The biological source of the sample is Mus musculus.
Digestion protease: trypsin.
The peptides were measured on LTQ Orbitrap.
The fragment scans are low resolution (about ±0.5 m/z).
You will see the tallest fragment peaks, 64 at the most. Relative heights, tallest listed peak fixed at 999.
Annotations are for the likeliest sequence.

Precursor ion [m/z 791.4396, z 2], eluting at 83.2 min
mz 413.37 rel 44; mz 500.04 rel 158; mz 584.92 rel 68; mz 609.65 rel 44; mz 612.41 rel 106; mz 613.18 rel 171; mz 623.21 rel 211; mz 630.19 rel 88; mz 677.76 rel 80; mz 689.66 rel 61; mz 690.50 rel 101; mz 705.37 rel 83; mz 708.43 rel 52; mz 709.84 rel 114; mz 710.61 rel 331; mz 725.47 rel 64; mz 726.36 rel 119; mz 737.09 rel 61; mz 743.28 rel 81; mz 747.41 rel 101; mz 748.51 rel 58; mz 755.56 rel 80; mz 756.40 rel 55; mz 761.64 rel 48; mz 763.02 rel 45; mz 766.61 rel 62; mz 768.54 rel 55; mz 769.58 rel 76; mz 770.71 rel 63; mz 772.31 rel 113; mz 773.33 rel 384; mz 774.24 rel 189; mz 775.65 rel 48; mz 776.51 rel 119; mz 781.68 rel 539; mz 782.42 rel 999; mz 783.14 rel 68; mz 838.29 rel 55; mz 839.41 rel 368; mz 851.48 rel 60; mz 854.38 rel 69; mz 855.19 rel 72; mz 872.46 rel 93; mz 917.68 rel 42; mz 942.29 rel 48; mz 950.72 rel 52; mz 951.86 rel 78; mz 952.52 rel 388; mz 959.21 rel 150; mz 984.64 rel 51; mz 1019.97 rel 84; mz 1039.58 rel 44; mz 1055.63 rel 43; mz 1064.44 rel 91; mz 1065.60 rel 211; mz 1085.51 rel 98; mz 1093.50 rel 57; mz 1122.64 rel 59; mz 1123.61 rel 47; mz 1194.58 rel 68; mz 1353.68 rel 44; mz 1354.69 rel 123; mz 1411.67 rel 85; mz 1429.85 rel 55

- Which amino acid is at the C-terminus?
  Lysine [K].

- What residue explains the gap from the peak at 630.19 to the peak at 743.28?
  With a residue mass of 113.08, leucine or isoleucine (L/I) matches the gap of 113.09.

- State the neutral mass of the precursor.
  That works out to 1580.865 Da: (m/z − 1.00728) × 2.

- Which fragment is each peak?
  413.37 is y3, 710.61 is y6, 839.41 is y7, 952.52 is y8, 1065.60 is y9, 1194.58 is y10, 1354.69 is y11, 677.76 is y11^2+, 630.19 is b5, 743.28 is b6, 872.46 is b7, 500.04 is b4-17, 613.18 is b5-17, 726.36 is b6-17, 854.38 is b7-18, 942.29 is b8-17, 1411.67 is b12-18, 782.42 is p-18^2+

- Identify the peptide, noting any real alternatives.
  QVC(cam)EIIESPLFLK(+6)
How sure: near certain, 99%

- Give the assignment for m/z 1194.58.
  The ion observed at m/z 1194.58 is y10. It represents the last 10 residues (EIIESPLFLK), charge 1+.

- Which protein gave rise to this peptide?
  COP9 signalosome complex subunit 6 (Cops6, O88545), residues 138 to 150.